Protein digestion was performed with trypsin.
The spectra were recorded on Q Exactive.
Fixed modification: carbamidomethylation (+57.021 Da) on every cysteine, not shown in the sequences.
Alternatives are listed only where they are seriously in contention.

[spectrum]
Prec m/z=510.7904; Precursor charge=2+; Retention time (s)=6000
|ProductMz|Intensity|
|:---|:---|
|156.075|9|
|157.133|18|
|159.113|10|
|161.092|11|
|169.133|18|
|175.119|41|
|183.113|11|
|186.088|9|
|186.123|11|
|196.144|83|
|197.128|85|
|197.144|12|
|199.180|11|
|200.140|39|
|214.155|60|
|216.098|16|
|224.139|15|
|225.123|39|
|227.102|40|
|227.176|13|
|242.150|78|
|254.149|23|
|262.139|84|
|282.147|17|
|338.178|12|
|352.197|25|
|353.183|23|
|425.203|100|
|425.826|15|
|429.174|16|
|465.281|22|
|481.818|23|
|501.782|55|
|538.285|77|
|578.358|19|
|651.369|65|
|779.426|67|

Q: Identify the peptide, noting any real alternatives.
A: QLGAILYDK 99%

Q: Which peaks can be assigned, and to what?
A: 262.139 is y2 | 425.203 is y3 | 538.285 is y4 | 651.369 is y5 | 779.426 is y7 | 242.150 is b2 | 224.139 is b2-H2O | 225.123 is b2-NH3 | 282.147 is b3-NH3 | 352.197 is b4-H2O | 353.183 is b4-NH3 | 465.281 is b5-H2O | 578.358 is b6-H2O | 214.155 is a2 | 501.782 is prec-H2O²⁺ | 199.180 is int(IL-CO) | 227.176 is int(IL)

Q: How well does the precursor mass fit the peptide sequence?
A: Error in ppm: +1.1 (calculated m/z 510.7898).

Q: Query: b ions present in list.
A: b2.

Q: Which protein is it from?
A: DNA polymerase I (polA, Q9HT80), residues 569 to 577.